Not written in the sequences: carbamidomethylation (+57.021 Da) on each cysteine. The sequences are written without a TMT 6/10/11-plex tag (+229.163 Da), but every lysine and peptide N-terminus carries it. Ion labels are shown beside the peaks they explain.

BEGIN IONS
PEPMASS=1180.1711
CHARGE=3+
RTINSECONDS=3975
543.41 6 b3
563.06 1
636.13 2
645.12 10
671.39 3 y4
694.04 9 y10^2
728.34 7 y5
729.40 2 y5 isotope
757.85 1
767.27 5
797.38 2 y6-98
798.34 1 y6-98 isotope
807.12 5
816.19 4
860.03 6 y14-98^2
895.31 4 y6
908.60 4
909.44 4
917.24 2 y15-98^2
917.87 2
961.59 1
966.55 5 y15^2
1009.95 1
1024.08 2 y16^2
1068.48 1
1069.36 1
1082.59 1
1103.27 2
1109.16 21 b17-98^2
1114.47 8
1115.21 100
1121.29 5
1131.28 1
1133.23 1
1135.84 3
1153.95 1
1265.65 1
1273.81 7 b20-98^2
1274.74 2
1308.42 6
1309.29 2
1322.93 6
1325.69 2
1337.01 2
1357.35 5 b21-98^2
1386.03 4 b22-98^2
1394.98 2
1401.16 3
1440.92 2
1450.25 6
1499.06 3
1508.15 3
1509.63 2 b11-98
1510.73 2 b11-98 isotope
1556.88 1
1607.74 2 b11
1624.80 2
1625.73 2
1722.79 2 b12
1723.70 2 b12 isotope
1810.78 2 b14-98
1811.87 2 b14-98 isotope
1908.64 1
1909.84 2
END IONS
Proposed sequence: VVDYSQFQES(+79.97)DDADEDYGRDS(+79.97)GPPTK [90%]; or VVDYS(+79.97)QFQESDDADEDYGRDS(+79.97)GPPTK [10%]
Too few site-determining ions to place the modification firmly.
PTMs: phosphorylation on S10 and phosphorylation on S21 | Molecular formula: C139[13C]8H220N34[15N]2O61P2 | Monoisotopic mass: 3537.4904 Da | Precursor mass error: +0.3 ppm | Matched intensity: 32% | Species: Homo sapiens | Precursor neutral mass: 3537.491 Da

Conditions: This sample is of Homo sapiens origin. The sample: strain: HEK293T; material: cells; extract: phosphopeptide enrichment (Fe-NTA); fraction: 4. Proteins were proteolysed with trypsin. Acquisition: CID on Orbitrap Fusion Lumos. MS2 resolution: low (0.5 m/z tolerance).